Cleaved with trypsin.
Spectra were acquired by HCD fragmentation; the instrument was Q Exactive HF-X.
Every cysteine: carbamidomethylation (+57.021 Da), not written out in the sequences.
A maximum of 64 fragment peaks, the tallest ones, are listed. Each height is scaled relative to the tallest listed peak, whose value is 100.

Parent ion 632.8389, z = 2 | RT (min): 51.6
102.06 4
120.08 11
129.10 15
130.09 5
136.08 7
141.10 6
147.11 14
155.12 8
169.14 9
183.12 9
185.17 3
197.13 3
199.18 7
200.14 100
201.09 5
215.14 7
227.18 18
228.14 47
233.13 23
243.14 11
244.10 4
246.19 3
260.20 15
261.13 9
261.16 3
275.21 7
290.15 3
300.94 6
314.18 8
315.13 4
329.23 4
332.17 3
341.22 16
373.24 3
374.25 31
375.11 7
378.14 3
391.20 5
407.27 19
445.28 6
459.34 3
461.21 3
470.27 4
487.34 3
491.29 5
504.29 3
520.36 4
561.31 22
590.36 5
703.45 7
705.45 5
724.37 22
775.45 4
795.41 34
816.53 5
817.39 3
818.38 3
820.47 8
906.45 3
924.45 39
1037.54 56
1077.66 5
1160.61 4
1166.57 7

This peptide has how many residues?
The peptide is 11 residues long.

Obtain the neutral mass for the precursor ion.
1263.663 Da, which is the difference m/z − 1.00728 multiplied by 2.

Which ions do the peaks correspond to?
| m/z | ion |
|---|---|
| 290.15 | y2 |
| 391.20 | y3 |
| 504.29 | y4 |
| 561.31 | y5 |
| 724.37 | y6 |
| 795.41 | y7 |
| 924.45 | y8 |
| 1037.54 | y9 |
| 228.14 | b2 |
| 341.22 | b3 |
| 470.27 | b4 |
| 906.45 | y8-H2O |
| 200.14 | a2 |
| 197.13 | int LT-H2O |
| 199.18 | int IL-CO |
| 201.09 | int EA |
| 215.14 | int LT |
| 227.18 | int IL |
| 243.14 | int LE |
| 314.18 | int LEA |
| 102.06 | imm E |
| 136.08 | imm Y |

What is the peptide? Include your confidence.
1) NILEAYGLTRD: confident, 99%
Probable co-eluting peptide: M[+15.9949]IAELENPYILVTDKK/3 at m/z 631.68, with y1 147.11, b2 261.13, y2 275.21, b3 332.17, b4 461.21, y4 491.29, y5 590.36, y7 816.53, b7 817.39